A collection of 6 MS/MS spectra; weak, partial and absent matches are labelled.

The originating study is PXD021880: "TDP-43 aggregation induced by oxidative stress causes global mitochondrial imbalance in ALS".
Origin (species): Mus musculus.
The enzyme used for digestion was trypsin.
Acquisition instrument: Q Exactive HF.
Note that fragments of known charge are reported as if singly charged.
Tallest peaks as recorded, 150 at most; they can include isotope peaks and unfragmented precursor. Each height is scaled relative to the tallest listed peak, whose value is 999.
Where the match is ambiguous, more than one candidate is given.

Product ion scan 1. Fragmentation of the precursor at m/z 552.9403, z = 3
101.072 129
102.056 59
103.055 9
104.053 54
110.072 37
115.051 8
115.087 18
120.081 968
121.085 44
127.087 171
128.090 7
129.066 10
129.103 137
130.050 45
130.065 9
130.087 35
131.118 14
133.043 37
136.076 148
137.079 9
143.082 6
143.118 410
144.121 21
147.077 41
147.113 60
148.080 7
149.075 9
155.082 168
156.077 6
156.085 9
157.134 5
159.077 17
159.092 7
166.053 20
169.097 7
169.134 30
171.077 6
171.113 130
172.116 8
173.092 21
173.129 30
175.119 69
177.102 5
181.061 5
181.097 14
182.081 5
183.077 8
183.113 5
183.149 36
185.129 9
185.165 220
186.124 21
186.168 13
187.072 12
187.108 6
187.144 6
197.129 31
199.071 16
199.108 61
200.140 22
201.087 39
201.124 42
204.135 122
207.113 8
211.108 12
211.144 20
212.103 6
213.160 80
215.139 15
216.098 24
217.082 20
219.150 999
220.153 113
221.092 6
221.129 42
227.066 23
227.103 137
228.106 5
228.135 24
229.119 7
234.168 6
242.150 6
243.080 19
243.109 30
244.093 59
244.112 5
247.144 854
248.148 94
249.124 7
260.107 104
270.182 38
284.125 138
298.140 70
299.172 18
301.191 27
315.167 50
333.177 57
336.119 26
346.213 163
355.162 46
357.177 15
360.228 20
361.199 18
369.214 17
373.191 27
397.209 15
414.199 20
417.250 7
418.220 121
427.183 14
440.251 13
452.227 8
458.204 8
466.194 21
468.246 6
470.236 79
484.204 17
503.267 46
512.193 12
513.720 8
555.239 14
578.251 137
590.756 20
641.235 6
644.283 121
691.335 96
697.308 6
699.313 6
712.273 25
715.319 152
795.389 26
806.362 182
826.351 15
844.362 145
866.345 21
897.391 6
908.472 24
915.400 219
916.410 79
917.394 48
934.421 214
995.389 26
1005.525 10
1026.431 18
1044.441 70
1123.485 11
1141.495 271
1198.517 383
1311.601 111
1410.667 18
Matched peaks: y1 +K = 147.113, y2 +G = 204.135, y3 +E = 333.177, y4 +H = 470.236, y5 +C[Propionamide] = 644.283, y6 +A = 715.319, y7 +E = 844.362, y8 +A = 915.400, y8^2+ = 458.204, y9 +E = 1044.441, y10 +P = 1141.495, y11 +G = 1198.517, y12 +L = 1311.601, y13 +V = 1410.667, b2 +VF = 247.144, b3 +V = 346.213, y1-18 = 129.103, y1-17 = 130.087, y2-18 = 186.124, y2-17 = 187.108, y3-18 = 315.167, y4-18 = 452.227, y6-18 = 697.308, y7-18 = 826.351, y8-18 = 897.391, y9-18 = 1026.431, y9-18^2+ = 513.720, y10-18 = 1123.485, y11-18^2+ = 590.756, a2 = 219.150, internal-GP-28 = 127.087, internal-LG-28 = 143.118, internal-GP = 155.082, internal-EG-28 = 159.077, internal-LG = 171.113, internal-EA-28 = 173.092, internal-EA-18 = 183.077, internal-VL-28 = 185.165, internal-EG = 187.072, internal-PE-28 = 199.108, internal-EA = 201.087, internal-VL = 213.160, internal-PE = 227.103, internal-VLG = 270.182, internal-GPE = 284.125, internal-PEA = 298.140, internal-GPEA = 355.162, internal-FVL = 360.228, internal-LGPE = 397.209, internal-FVLG = 417.250, internal-PEAE = 427.183, internal-EAC[Propionamide]H = 512.193, imm. E = 102.056, imm. H = 110.072, imm. F = 120.081, imm. F isotope = 121.085, internal-GP-28 isotope = 128.090, internal-LG-28 isotope = 144.121, internal-GP isotope = 156.085, internal-LG isotope = 172.116, internal-VL-28 isotope = 186.168, a2 isotope = 220.153, internal-PE isotope = 228.106, b2 isotope = 248.148, y8 isotope = 916.410
Top hit: VFVLGPEAEAC[Propionamide]HEGK
Posterior probability: 90%
Modified residues: propionamide on C11; Formula: C73H113N19O23S; Explained intensity: 74%; Bonds covered: 13 of 14

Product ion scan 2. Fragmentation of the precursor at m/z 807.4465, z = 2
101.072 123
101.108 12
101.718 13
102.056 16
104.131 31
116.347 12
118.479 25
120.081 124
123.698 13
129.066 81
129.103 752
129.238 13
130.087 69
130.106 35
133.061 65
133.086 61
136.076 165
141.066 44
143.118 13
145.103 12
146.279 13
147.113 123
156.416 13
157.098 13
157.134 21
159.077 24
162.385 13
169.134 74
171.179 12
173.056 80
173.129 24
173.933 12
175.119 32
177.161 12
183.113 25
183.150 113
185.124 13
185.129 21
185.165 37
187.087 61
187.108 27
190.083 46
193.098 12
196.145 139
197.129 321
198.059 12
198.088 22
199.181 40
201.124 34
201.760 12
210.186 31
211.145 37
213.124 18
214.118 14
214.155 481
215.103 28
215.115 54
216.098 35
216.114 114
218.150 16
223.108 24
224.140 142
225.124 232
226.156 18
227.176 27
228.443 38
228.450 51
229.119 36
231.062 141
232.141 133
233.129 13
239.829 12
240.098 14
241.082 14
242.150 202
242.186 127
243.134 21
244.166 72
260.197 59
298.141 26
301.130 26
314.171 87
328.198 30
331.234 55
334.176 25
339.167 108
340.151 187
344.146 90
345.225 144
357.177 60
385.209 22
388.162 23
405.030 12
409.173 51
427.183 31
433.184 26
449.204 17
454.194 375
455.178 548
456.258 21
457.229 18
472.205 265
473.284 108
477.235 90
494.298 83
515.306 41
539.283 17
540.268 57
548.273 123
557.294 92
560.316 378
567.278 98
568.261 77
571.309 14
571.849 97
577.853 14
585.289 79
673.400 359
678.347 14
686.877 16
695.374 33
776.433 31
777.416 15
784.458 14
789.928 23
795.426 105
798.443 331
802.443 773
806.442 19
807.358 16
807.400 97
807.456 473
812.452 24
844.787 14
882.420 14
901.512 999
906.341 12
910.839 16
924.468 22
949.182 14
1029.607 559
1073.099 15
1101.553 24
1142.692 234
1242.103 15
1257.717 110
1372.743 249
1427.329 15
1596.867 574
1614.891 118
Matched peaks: -
Top hit: unassigned

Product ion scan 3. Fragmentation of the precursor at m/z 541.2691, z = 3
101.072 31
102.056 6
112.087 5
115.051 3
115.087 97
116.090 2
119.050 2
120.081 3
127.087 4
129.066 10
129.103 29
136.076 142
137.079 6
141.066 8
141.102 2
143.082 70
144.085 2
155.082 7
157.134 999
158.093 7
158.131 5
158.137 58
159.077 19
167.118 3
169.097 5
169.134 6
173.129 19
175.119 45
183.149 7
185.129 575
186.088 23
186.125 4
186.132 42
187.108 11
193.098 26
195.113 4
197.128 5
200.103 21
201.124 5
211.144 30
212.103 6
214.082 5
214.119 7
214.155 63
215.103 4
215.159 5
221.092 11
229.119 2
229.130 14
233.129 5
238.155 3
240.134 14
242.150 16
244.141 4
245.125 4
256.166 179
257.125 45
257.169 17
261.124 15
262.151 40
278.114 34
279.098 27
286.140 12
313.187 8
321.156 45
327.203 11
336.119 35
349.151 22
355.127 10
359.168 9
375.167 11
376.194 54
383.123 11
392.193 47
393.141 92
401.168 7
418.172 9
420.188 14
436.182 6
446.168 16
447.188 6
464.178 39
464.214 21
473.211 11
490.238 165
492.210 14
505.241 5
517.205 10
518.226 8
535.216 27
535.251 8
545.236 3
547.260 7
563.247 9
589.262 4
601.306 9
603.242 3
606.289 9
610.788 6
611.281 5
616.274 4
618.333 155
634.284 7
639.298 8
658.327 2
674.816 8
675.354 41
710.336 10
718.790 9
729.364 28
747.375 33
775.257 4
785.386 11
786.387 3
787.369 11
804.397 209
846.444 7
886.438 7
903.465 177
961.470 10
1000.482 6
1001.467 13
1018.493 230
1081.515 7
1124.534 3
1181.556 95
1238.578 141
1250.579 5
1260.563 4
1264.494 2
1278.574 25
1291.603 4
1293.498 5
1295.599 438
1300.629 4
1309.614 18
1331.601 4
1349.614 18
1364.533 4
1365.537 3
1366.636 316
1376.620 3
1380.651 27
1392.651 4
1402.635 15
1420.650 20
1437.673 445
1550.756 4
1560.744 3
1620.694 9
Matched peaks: y1 +R = 175.119, y2 +S = 262.151, y3 +N = 376.194, y4 +N = 490.238, y5 +K[Carbamidomethyl] = 675.354, y6 +E = 804.397, y7 +V = 903.465, y8 +D = 1018.493, y9 +Y = 1181.556, y10 +G = 1238.578, y11 +G = 1295.599, y12 +A = 1366.636, y13 +A = 1437.673, y14 +L = 1550.756, b2 +AL = 185.129, b3 +A = 256.166, b4 +A = 327.203, y1-17 = 158.093, y2-18 = 244.141, y2-17 = 245.125, y3-17 = 359.168, y4-17 = 473.211, y5-17 = 658.327, y6-17 = 787.369, y7-17 = 886.438, y8-18 = 1000.482, y8-17 = 1001.467, y10-18^2+ = 610.788, y10-17^2+ = 611.281, y11-17 = 1278.574, y11-18^2+ = 639.298, y12-17 = 1349.614, y12-18^2+ = 674.816, y13-17 = 1420.650, y13-18^2+ = 710.336, b2-18 = 167.118, b3-18 = 238.155, a2 = 157.134, internal-AG-28 = 101.072, internal-GG = 115.051, internal-AA-28 = 115.087, internal-AG = 129.066, internal-AA = 143.082, internal-AGG = 186.088, internal-DV-28 = 187.108, internal-GY-28 = 193.098, internal-AAG = 200.103, internal-VE-28 = 201.124, internal-DV = 215.103, internal-GY = 221.092, internal-VE = 229.119, internal-AAGG = 257.125, internal-GGY = 278.114, internal-YD = 279.098, internal-LAAG = 313.187, internal-GYD = 336.119, internal-AGGY = 349.151, internal-GGYD = 393.141, imm. E = 102.056, imm. R-17 = 112.087, imm. Y = 136.076, internal-AA-28 isotope = 116.090, imm. Y isotope = 137.079, internal-AA isotope = 144.085, a2 isotope = 158.137, b2 isotope = 186.132, b3 isotope = 257.169
Top hit: ALAAGGYDVEK[Carbamidomethyl]NNSR
Posterior probability: 40%
Other contenders: ALAAGGYDVE[Carbamidomethyl]KNNSR (35%)
Too few site-determining ions to place the modification firmly.

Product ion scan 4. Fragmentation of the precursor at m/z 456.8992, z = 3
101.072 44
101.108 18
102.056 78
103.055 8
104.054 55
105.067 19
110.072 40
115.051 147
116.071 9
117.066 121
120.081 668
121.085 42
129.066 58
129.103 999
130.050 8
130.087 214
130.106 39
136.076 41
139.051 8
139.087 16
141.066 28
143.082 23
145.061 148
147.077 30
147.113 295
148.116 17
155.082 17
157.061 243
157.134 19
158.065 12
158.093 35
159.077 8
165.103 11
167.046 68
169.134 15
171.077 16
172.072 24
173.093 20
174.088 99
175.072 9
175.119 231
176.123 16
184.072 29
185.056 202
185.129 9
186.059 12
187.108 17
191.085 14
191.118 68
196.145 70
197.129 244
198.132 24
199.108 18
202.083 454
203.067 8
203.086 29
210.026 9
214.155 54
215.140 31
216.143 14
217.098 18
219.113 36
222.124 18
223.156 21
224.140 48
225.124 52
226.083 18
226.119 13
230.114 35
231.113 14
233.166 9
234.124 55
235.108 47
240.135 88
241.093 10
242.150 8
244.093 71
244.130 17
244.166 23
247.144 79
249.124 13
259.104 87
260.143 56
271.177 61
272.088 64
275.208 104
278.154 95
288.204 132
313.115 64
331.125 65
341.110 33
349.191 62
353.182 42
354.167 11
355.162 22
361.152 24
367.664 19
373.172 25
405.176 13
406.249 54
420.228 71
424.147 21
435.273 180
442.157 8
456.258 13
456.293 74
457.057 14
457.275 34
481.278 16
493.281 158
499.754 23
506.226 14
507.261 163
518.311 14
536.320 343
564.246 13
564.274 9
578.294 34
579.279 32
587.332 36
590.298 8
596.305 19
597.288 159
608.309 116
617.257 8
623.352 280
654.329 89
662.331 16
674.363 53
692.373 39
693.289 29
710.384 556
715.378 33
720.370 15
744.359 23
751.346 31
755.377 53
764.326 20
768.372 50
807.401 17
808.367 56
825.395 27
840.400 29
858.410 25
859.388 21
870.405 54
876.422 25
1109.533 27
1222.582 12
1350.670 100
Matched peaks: y1 +K = 147.113, y2 +K = 275.208, y3 +M = 406.249, y4 +S = 493.281, y4^2+ = 247.144, y5 +N[Deamidated] = 608.309, y6 +F = 755.377, y7 +D = 870.405, y8^2+ +K = 499.754, y9^2+ +E = 564.274, b2 +QL = 242.150, b10 = 1222.582, y1-18 = 129.103, y1-17 = 130.087, y5-18 = 590.298, y9-18 = 1109.533, b2-18 = 224.140, b2-17 = 225.124, b3-18 = 353.182, b3-17 = 354.167, b4-18 = 481.278, b5-18 = 596.305, b5-17 = 597.288, b6-17 = 744.359, b7-17 = 859.388, a1 = 101.072, a2 = 214.155, internal-EKD-18 = 355.162, internal-EKD = 373.172, internal-KDFN[Deamidated] = 506.226, imm. K = 101.108, imm. E = 102.056, imm. M = 104.054, imm. F = 120.081, imm. F isotope = 121.085, y1-18 isotope = 130.106, y1 isotope = 148.116
Top hit: QLEKDFN[Deamidated]SMKK
Posterior probability: 99%
Modified residues: deamidation on N7; Formula: C59H97N15O20S; Explained intensity: 36%; Bonds covered: 9 of 10

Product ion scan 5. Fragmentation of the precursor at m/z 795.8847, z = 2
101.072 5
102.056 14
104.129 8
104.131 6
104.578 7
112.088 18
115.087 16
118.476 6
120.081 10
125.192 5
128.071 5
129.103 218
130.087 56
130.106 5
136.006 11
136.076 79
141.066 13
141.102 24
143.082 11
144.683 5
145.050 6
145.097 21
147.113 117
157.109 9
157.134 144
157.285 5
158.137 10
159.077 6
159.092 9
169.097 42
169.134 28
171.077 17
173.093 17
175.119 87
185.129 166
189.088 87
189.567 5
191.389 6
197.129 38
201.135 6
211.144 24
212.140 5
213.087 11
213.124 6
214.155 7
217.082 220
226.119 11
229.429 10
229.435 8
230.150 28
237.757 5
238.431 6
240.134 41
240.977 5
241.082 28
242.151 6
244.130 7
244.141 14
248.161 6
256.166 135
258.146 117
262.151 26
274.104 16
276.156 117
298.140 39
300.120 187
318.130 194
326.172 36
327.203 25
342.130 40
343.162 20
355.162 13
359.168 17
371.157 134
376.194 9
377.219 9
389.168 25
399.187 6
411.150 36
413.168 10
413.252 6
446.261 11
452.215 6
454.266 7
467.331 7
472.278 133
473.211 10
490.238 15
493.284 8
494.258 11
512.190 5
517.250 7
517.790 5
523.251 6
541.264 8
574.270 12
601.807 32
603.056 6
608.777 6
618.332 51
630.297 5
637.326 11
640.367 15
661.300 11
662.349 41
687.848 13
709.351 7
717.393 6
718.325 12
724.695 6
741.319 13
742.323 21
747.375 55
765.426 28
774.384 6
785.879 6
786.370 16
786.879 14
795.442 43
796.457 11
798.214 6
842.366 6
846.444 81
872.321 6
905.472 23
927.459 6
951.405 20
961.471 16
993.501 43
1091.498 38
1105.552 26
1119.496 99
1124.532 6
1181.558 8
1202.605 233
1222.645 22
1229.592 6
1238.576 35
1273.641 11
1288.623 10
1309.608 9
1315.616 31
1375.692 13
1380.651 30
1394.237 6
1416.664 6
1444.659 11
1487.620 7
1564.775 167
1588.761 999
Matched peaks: y1 +K = 147.113, y2 +E = 276.156, y4 +PV = 472.278, y6 +PA = 640.367, y11 = 1105.552, y12 +P = 1202.605, y12^2+ = 601.807, y13 +A = 1273.641, y13^2+ = 637.326, y14^2+ +T = 687.848, b2 +SE = 217.082, b3 +T = 318.130, b4 +A = 389.168, b10 = 951.405, b12 +PA = 1119.496, b14 +PV = 1315.616, b15 +E = 1444.659, y1-18 = 129.103, y1-17 = 130.087, y2-18 = 258.146, y4-18 = 454.266, b3-18 = 300.120, b4-18 = 371.157, a2 = 189.088, a12 = 1091.498, a15 = 1416.664, internal-TAA-18 = 226.119, internal-APA = 240.134, internal-TAA = 244.130, internal-PVE = 326.172, internal-ETAP = 399.187, internal-PAPVE = 494.258, imm. E = 102.056, y1-18 isotope = 130.106
Top hit: SETAPAETAAPAPVEK and a sodium ion in place of a proton (+21.982 Da), position not fixed by the fragments
Posterior probability: 90%

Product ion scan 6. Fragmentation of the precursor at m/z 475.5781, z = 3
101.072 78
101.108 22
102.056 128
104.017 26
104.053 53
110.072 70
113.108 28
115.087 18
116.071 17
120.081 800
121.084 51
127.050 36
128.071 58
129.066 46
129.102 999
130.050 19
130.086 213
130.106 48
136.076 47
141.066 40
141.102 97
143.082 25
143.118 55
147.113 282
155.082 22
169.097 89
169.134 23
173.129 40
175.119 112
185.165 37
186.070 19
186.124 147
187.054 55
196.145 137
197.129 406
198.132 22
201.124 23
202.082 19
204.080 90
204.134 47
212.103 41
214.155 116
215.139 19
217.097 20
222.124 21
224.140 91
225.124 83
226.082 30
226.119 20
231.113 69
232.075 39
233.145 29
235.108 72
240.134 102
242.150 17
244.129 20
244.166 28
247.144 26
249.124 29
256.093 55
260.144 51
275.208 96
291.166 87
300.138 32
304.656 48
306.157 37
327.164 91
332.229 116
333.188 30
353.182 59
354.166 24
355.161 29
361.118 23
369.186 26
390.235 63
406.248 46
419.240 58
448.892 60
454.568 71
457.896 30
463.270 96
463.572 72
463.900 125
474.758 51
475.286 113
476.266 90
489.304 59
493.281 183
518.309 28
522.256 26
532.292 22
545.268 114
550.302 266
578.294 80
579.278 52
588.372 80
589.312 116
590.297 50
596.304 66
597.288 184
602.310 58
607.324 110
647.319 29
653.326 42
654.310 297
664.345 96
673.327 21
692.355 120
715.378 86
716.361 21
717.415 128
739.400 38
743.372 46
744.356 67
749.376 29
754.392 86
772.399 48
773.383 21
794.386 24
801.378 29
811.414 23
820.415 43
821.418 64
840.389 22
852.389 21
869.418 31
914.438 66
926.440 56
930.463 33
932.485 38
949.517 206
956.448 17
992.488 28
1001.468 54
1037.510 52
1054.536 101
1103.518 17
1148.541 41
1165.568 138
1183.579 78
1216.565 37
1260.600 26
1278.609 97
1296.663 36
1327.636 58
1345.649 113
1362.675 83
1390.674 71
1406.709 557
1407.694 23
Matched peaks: y1 +K = 147.113, y2 +K = 275.208, y3 +M = 406.248, y4 +S = 493.281, y4^2+ = 247.144, y5 +N = 607.324, y6 +F = 754.392, y7 +D[Carbamidomethyl] = 926.440, y8 +K = 1054.536, y9 +E = 1183.579, y10 +L = 1296.663, b2 +QL = 242.150, b10 = 1278.609, y1-18 = 129.102, y1-17 = 130.086, y5-18 = 589.312, y5-17 = 590.297, y6-17^2+ = 369.186, y8-17 = 1037.510, y9-18 = 1165.568, b2-18 = 224.140, b2-17 = 225.124, b3-18 = 353.182, b3-17 = 354.166, b5-18 = 653.326, b5-17 = 654.310, b5-18^2+ = 327.164, b6-17 = 801.378, b7-18 = 914.438, b8-18 = 1001.468, b10-18 = 1260.600, a1 = 101.072, a2 = 214.155, imm. K = 101.108, imm. E = 102.056, imm. M = 104.053, imm. F = 120.081, imm. F isotope = 121.084, y1-18 isotope = 130.106
Top hit: QLEKD[Carbamidomethyl]FNSMKK
Posterior probability: 55%
Other contenders: QLEK[Carbamidomethyl]DFNSMKK (20%)
Too few site-determining ions to place the modification firmly.